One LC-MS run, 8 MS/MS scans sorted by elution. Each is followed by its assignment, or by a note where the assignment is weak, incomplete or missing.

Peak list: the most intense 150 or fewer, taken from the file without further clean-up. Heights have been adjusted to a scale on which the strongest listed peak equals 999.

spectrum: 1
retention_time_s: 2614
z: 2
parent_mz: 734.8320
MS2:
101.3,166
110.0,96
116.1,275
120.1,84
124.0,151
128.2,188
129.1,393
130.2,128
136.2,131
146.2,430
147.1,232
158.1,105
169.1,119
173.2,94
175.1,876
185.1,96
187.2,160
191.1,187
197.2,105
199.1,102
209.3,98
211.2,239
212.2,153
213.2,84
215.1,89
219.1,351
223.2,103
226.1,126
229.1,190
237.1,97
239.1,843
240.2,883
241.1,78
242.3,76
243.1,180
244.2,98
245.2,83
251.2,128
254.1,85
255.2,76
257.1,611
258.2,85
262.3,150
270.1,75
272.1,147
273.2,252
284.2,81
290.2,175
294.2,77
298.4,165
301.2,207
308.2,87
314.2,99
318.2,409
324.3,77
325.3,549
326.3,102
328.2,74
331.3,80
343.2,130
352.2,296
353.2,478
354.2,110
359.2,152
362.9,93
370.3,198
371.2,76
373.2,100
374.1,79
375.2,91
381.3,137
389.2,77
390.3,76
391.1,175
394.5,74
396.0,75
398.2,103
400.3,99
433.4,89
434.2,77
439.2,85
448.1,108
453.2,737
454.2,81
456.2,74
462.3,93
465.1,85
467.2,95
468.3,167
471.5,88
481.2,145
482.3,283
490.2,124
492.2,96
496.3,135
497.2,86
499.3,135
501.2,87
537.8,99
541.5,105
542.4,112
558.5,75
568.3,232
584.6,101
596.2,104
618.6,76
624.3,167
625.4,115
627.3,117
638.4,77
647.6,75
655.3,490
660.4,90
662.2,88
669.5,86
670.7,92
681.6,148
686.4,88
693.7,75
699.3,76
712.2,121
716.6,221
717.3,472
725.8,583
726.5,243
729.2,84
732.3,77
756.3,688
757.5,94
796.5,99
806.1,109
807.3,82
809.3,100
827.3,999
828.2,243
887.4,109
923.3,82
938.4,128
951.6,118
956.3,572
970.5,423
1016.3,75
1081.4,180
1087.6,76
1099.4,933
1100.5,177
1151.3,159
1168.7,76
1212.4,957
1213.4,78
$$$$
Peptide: QQIEE[+14.0157]ATSDYDR 85% / QQIE[+14.0157]EATSDYDR 5%
Same sequence; the site is what is uncertain.
Matched intensity: 45%
Backbone bonds with an ion: 10 of 11
Peak annotations under the best match:
* 827.3 = y7
* 1212.4 = y10
* 1099.4 = y9
* 240.2 = b2-NH3
* 175.1 = y1
* 239.1 = b2-H2O
* 453.2 = y3
* 756.3 = y6
* 257.1 = b2
* 725.8 = parent-H2O++
* 655.3 = y5
* 353.2 = b3-NH3
* 970.5 = y8
* 352.2 = b3-H2O
* 482.3 = b4-NH3
* 828.2 = y7 isotope
* 568.3 = y4
* 370.3 = b3
* 229.1 = a2
* 1100.5 = y9 isotope
* 290.2 = y2
* 624.3 = b5-H2O
* 272.1 = y2-H2O
* 481.2 = b4-H2O
* 499.3 = b4
* 136.2 = imm(Y)
* 354.2 = b3-NH3 isotope
* 158.1 = y1-NH3
* 757.5 = y6 isotope
* 454.2 = y3 isotope
* 1213.4 = y10 isotope
* 638.4 = y5-NH3

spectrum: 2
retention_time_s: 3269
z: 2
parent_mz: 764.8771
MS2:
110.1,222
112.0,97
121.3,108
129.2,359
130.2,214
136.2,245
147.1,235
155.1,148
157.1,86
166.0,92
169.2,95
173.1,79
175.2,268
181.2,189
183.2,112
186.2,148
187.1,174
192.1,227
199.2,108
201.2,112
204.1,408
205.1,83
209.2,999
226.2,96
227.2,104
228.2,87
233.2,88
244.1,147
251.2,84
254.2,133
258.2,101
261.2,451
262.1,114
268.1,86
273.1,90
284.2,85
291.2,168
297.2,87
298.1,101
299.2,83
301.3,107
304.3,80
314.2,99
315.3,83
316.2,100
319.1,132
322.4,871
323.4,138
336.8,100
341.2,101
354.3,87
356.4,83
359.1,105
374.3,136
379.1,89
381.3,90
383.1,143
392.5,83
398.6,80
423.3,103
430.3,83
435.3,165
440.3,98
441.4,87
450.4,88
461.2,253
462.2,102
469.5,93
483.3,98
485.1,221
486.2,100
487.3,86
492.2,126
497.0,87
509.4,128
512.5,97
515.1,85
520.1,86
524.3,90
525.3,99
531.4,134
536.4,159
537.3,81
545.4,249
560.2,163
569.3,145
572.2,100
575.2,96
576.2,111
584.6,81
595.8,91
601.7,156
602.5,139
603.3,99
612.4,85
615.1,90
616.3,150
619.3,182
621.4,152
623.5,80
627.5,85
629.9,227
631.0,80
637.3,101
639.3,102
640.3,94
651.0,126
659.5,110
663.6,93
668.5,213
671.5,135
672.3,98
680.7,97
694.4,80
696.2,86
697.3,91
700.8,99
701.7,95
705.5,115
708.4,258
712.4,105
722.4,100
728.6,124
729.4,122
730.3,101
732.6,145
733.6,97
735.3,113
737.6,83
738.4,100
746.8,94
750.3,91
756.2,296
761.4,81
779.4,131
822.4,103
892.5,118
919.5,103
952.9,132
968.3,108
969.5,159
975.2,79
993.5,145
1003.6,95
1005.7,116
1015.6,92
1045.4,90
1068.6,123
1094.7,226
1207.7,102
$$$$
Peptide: AHLLTTLC[+57.0215]GNEN[+0.9840]GK 99%
Matched intensity: 21%
Backbone bonds with an ion: 9 of 13
Peak annotations:
* 209.2 = b2
* 322.4 = b3
* 204.1 = y2
* 129.2 = y1-H2O
* 147.1 = y1
* 110.1 = imm(H)
* 181.2 = a2
* 619.3 = y6
* 435.3 = b4
* 536.4 = b5
* 993.5 = y9
* 779.4 = y7
* 892.5 = y8 or b8-H2O
* 637.3 = b6
* 304.3 = b3-H2O

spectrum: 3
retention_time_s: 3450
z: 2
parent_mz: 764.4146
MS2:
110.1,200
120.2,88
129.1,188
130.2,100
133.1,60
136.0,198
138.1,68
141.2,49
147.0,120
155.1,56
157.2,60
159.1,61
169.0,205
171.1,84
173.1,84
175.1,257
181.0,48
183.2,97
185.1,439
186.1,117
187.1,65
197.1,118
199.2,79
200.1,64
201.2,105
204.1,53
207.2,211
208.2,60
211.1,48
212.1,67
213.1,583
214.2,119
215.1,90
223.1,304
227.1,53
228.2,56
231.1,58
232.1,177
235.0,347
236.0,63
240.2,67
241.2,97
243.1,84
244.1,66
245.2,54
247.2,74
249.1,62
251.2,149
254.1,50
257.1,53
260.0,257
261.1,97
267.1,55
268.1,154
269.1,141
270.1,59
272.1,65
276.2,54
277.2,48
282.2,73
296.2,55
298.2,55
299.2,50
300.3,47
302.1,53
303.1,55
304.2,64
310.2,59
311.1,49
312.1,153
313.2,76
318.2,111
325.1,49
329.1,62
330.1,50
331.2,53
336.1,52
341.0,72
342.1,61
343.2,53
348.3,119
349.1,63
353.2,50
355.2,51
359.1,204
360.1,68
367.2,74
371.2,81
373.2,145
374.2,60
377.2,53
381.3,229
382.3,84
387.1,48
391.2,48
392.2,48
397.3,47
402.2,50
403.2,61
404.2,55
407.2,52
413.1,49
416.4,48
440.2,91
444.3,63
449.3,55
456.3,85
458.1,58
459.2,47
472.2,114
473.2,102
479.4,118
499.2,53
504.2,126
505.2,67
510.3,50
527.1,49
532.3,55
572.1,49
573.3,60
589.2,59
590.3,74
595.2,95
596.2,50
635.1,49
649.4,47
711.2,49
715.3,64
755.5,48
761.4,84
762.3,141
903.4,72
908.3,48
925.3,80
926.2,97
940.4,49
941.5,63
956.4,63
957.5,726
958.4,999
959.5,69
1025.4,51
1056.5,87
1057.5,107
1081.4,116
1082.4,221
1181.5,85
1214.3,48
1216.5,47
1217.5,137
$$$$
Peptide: VLVC[+57.0215]VPVGATQ[+0.9840]VER 95%
Matched intensity: 20%
Backbone bonds with an ion: 9 of 13
Peak annotations:
* 957.5 = y9
* 213.1 = b2
* 185.1 = a2
* 175.1 = y1
* 381.3 = y7++
* 312.1 = b3
* 479.4 = y9++
* 472.2 = b4
* 1056.5 = y10
* 761.4 = y7
* 304.2 = y2
* 444.3 = a4
* 403.2 = y3
* 532.3 = y4
* 1216.5 = y11

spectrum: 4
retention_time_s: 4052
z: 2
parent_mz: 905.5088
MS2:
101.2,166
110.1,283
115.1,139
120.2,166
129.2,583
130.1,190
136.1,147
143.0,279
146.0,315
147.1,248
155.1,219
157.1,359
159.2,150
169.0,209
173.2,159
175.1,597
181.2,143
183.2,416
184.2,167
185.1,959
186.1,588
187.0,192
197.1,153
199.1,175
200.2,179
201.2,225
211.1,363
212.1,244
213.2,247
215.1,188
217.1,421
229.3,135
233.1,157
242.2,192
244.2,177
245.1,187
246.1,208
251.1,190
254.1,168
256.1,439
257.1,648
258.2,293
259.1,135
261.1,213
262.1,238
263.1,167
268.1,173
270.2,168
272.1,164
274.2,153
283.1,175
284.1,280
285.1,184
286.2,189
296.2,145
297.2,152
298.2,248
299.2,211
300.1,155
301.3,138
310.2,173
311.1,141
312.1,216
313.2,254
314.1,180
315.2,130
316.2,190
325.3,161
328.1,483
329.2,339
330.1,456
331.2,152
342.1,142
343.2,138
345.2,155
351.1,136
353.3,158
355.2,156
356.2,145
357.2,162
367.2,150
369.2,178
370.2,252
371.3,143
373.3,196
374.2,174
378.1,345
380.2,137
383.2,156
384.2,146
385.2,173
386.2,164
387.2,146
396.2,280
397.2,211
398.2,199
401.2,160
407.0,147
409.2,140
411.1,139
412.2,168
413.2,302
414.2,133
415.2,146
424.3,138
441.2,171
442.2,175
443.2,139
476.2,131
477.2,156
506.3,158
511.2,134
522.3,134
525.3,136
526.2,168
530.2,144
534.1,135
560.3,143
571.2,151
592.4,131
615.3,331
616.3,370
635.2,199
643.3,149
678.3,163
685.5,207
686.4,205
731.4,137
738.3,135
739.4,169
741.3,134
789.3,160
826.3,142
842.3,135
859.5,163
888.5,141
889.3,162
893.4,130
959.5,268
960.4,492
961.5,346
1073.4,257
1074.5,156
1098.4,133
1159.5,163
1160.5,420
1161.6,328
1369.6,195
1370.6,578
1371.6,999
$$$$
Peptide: IAAGQPLSITQDE[+14.0157]VVVR 40%
Peak annotations:
* 185.1 = b2
* 175.1 = y1
* 256.1 = b3
* 157.1 = a2
* 615.3 = y5
* 959.5 = y8
* 313.2 = b4
* 373.3 = y3
* 1369.6 = y12
* 441.2 = b5
* 1159.5 = y10
* 355.2 = y3-H2O
* 274.2 = y2
* 424.3 = b5-NH3
* 738.3 = b8

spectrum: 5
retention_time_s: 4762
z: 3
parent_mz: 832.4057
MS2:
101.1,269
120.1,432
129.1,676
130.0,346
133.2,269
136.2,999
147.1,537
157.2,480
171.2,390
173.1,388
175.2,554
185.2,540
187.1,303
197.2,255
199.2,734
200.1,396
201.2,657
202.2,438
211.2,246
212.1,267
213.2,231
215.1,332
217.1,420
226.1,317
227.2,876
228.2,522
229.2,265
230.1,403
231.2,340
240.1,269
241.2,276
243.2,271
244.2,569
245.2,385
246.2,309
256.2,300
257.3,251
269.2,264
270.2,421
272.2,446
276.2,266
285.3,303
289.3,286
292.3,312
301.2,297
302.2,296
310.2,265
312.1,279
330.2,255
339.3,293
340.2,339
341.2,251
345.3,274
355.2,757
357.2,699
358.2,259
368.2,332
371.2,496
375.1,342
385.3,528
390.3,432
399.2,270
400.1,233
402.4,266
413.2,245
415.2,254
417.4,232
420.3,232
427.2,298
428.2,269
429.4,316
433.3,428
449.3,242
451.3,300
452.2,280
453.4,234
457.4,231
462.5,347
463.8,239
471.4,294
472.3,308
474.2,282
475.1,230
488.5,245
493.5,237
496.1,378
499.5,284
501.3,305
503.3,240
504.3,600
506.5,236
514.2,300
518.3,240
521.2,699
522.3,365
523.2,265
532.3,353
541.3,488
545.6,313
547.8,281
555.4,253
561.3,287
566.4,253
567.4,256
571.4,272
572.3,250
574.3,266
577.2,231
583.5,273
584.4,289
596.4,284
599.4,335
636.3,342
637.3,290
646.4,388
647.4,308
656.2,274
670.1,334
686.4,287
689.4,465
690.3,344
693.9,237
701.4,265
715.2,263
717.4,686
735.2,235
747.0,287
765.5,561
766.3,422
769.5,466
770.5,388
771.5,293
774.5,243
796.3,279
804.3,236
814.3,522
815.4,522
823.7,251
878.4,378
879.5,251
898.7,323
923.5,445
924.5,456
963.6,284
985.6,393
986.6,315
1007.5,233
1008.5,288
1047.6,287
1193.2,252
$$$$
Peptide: ILYQQQQTLPSADELEDMTNR isolated at M+2 98%
Matched intensity: 18%
Backbone bonds with an ion: 14 of 20
Peak annotations:
* 136.2 = imm(Y)
* 227.2 = b2
* 199.2 = a2
* 521.2 = y4
* 765.5 = y6
* 175.2 = y1
* 157.2 = y1-H2O
* 689.4 = y12++
* 924.5 = y16++
* 390.3 = y3 or b3
* 646.4 = b5
* 878.4 = y7
* 636.3 = y5
* 686.4 = b12++
* 289.3 = y2
* 796.3 = y14++
* 879.5 = y7 isotope
* 774.5 = b6
* 518.3 = b4
* 503.3 = y4-H2O
* 1007.5 = y8

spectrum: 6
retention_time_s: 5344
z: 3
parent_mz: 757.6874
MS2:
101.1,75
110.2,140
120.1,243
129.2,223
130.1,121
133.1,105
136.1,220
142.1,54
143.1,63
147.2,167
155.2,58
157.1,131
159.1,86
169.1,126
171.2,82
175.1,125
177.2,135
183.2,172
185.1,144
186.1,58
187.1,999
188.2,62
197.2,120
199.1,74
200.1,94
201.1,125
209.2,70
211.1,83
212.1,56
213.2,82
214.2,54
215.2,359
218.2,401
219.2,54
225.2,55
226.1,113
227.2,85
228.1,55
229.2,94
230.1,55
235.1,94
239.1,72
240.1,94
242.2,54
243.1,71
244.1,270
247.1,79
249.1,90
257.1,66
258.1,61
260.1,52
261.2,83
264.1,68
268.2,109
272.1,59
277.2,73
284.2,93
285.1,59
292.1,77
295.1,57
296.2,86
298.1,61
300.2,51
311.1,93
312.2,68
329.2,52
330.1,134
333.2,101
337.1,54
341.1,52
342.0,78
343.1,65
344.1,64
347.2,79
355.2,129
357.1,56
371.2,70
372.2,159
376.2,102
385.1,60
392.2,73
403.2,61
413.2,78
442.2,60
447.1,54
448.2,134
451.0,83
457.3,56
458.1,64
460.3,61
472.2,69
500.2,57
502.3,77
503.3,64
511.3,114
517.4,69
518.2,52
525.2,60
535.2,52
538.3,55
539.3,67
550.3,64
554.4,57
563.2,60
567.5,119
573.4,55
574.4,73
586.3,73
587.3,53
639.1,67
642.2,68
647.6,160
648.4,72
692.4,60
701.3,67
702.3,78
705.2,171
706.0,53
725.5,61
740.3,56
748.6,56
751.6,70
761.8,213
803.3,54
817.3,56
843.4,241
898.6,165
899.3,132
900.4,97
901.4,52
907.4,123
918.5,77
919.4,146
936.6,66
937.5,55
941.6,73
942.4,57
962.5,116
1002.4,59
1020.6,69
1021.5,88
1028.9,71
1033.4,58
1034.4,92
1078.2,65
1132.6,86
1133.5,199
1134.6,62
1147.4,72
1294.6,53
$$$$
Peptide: DVDQQYLDFLDSLRN[+0.9840]DDAK 95%
Matched intensity: 31%
Backbone bonds with an ion: 15 of 18
Peak annotations:
* 187.1 = a2
* 218.2 = y2
* 215.2 = b2
* 120.1 = imm(F)
* 843.4 = y14++
* 136.1 = imm(Y)
* 761.8 = y13++
* 705.2 = y12++
* 147.2 = y1
* 898.6 = y15-H2O++
* 919.4 = y8
* 330.1 = b3
* 448.2 = y4
* 201.1 = y2-NH3
* 907.4 = y15++
* 333.2 = y3
* 200.1 = y2-H2O
* 1034.4 = y9
* 702.3 = y6-NH3
* 574.4 = y10++
* 586.3 = b5
* 701.3 = y6-H2O
* 458.1 = b4
* 563.2 = y5
* 1294.6 = y11

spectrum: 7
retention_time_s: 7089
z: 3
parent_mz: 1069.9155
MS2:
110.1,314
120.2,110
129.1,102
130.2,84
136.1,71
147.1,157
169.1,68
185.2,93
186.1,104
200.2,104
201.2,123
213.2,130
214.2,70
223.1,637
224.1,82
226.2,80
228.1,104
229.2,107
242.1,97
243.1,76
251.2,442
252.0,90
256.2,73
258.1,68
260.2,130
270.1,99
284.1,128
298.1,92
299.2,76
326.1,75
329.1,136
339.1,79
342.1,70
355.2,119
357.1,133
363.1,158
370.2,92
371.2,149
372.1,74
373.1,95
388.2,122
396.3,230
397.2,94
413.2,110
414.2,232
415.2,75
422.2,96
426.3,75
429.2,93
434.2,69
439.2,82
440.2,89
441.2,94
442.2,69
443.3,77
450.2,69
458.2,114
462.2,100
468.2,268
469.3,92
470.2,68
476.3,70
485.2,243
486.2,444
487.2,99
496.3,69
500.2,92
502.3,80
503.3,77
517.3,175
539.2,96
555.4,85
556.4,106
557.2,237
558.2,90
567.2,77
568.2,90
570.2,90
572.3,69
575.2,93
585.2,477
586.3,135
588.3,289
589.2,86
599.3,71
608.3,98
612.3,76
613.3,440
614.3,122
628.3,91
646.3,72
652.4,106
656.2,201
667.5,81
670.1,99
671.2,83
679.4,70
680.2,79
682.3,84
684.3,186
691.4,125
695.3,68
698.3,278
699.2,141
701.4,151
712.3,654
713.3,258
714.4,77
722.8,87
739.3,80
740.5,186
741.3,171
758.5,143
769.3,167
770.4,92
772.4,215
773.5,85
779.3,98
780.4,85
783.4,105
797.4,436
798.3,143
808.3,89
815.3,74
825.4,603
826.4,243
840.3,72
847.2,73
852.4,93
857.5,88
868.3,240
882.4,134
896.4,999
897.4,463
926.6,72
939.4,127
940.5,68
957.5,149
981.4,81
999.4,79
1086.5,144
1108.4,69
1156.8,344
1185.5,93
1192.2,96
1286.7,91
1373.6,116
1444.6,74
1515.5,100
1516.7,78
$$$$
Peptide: HIYAQVIAPNGSEVLVAASTVEK[+58.0055]AIAEQLK 65%
Peak annotations:
* 896.4 = b8
* 712.3 = b6
* 223.1 = a2
* 825.4 = b7
* 897.4 = b8 isotope
* 251.2 = b2
* 613.3 = b5
* 797.4 = b15++
* 1156.8 = y22++
* 110.1 = imm(H)
* 588.3 = y5
* 713.3 = b6 isotope
* 826.4 = b7 isotope
* 485.2 = b4
* 414.2 = b3
* 772.4 = y7
* 740.5 = b14++
* 517.3 = y4
* 147.1 = y1
* 701.4 = y6
* 371.2 = y3-NH3
* 882.4 = b17++
* 260.2 = y2
* 614.3 = b5 isotope
* 388.2 = y3
* 413.2 = b7++
* 242.1 = y2-H2O
* 1192.2 = y23++
* 370.2 = y3-H2O
* 808.3 = y15++ or b7-NH3
* 589.2 = y5 isotope
* 773.5 = y7 isotope
* 415.2 = b3 isotope
* 136.1 = imm(Y)
* 695.3 = b6-NH3

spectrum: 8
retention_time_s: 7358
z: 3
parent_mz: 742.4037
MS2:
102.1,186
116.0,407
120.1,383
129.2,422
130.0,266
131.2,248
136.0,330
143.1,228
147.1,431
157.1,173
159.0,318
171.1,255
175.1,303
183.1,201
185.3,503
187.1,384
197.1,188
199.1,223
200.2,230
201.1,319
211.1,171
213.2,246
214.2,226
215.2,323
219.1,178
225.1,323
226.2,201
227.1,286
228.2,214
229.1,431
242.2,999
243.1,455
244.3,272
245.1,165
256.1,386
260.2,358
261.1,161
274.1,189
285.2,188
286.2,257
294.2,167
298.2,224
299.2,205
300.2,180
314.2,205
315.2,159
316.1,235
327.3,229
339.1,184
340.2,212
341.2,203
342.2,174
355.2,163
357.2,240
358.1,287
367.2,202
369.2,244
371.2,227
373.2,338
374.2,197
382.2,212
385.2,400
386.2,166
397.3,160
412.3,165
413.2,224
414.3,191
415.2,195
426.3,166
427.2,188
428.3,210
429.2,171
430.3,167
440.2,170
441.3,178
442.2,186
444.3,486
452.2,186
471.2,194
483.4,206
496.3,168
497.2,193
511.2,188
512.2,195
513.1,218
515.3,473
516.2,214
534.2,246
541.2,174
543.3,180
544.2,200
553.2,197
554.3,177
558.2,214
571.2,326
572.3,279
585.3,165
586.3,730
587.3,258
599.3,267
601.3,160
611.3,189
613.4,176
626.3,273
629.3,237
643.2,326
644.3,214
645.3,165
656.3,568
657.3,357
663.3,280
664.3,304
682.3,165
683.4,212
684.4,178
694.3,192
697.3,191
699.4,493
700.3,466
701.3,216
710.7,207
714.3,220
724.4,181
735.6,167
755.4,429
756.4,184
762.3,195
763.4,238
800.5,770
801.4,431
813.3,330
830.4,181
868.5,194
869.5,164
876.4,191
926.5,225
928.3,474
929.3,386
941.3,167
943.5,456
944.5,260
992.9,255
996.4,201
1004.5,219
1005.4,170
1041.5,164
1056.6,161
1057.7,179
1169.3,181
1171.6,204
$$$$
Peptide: IQPSAEGEELDLE[+14.0157]TLAAALLK 80%
Peak annotations:
* 242.2 = b2 or y2-H2O
* 800.5 = y8
* 586.3 = y6
* 699.4 = y7
* 444.3 = y4
* 515.3 = y5
* 943.5 = y9
* 147.1 = y1
* 801.4 = y8 isotope
* 187.1 = y3++
* 260.2 = y2
* 373.2 = y3
* 643.2 = y12++
* 626.3 = b6
* 944.5 = y9 isotope
* 587.3 = y6 isotope
* 516.2 = y5 isotope
* 1171.6 = y11
* 497.2 = b5
* 427.2 = y4-NH3
* 339.1 = b3
* 941.3 = b9
* 426.3 = b4 or y4-H2O
* 585.3 = b11++
* 355.2 = y3-H2O
* 1056.6 = y10 or y20++

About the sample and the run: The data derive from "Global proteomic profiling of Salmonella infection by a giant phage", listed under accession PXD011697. Sample origin: Salmonella phage SPN3US. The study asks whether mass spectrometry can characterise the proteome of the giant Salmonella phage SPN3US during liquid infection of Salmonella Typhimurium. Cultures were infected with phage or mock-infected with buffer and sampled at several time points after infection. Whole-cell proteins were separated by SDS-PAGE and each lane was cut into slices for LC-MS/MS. Digest: trypsin. Data were collected on Orbitrap Fusion Lumos. Low-resolution MS/MS; allow 0.5 m/z on fragment masses.